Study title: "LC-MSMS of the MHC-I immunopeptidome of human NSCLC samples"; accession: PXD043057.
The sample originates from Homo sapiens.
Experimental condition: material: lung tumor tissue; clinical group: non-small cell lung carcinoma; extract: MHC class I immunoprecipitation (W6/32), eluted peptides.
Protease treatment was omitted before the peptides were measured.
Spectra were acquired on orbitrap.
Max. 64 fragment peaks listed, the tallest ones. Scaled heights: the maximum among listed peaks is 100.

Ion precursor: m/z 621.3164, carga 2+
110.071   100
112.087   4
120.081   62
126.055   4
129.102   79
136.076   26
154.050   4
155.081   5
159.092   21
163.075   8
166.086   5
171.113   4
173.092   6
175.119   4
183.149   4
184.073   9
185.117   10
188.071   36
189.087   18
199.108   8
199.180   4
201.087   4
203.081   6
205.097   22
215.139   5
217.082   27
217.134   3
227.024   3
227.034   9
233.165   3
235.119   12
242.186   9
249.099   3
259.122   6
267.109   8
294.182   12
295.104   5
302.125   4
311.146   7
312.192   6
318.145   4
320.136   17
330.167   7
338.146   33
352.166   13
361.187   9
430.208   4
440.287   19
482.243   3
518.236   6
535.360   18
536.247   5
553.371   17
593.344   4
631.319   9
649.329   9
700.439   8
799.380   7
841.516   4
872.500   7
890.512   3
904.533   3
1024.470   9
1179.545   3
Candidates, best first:
1. SELLGPYGMKF | confident, 99%
PTMs: none | Monoisotopic mass: 1240.6162 Da | Matched intensity: 21% | Protein: Nck-associated protein 1 (NCKAP1, Q9Y2A7) | Location: 840-850 | Organism: Homo sapiens | Neutral mass: 1240.618 Da | Stretches of unproven order: S1-E2, G5-Y7, G8-M9
Fragment annotation: 120.081 Imm-F, 136.076 Imm-Y, 166.086 y1, 189.087 a2, 217.082 b2, 294.182 y2, 318.145 int(GPY), 330.167 b3, 482.243 y4, 799.380 y7
Probable second peptide in the scan: AEHPTIKIFW (2+, m/z 621.34): 201.087 b2, 205.097 y1, 338.146 b3, 352.166 y2, 536.247 b5, 593.344 y4, 649.329 b6, 890.512 b8, 904.533 y7